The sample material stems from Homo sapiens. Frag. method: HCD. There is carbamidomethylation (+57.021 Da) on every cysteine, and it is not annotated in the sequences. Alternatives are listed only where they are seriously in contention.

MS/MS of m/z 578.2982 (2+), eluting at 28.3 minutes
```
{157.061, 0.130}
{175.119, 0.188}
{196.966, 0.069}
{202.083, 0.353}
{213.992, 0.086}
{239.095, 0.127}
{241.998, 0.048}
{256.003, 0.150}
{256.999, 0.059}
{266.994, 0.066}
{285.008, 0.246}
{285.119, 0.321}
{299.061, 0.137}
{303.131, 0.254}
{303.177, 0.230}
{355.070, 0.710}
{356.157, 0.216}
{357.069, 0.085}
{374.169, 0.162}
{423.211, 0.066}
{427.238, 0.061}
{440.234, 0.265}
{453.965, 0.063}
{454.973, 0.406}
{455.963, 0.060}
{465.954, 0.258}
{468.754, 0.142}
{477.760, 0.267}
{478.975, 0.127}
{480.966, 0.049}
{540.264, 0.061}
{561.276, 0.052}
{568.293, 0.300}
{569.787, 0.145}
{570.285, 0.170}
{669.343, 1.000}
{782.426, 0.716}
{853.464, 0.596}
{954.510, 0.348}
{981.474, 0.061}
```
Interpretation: SNTALTQHQR
Estimated confidence: confident
Calculated monoisotopic mass: 1154.5792 Da
Error: +2.3 ppm
Intensity explained: 66%
Cleavages seen: 8 of 9
Observed mass: 1154.582 Da
Interpreted peaks:
y1: 175.119
b2: 202.083
b3-H2O: 285.119
b3: 303.131
y2: 303.177
b4-H2O: 356.157
b4: 374.169
y3-NH3: 423.211
y7 2+: 427.238
y3: 440.234
y8-H2O 2+: 468.754
y8 2+: 477.760
y4: 568.293
p-NH3 2+: 569.787
b6-H2O: 570.285
y5: 669.343
y6: 782.426
y7: 853.464
y8: 954.510
b9: 981.474